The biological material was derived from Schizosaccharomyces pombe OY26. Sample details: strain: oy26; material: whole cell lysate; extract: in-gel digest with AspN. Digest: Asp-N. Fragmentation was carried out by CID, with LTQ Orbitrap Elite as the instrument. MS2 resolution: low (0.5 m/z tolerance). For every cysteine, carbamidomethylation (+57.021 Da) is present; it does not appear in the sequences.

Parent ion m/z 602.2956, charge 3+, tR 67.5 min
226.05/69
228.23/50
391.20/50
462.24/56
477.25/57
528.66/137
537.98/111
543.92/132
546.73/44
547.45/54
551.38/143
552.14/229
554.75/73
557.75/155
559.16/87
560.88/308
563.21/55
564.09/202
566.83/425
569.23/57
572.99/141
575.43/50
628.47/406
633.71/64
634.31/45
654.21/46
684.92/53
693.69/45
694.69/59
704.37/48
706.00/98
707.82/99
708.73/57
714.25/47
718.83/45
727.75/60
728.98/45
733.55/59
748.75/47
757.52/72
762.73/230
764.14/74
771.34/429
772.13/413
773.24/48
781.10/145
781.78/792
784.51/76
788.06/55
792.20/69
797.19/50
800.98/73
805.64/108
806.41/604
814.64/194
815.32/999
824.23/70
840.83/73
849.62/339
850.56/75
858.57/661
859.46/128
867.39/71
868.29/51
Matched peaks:
ion	m/z
b14^2	815.32
y14^2	781.78
b15^2	858.57
b13^2	771.34
b15-18^2	849.62
y15^3	564.09
b15^3	572.99
b14^3	543.92
y13^2	707.82
b12^2	706.00
y8	824.23
b4	462.24
b3	391.20
b6-17	704.37
Call: DKFAKMFIERGSMSSA - 0.99
Chemical formula: C78H125N21O24S2; Matched intensity: 42%; Bond coverage: 9 of 15; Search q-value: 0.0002; Source protein: Zuotin (zuo1, Q9Y7I8); Residues: 420-435; Species: Schizosaccharomyces pombe; Observed mass: 1803.865 Da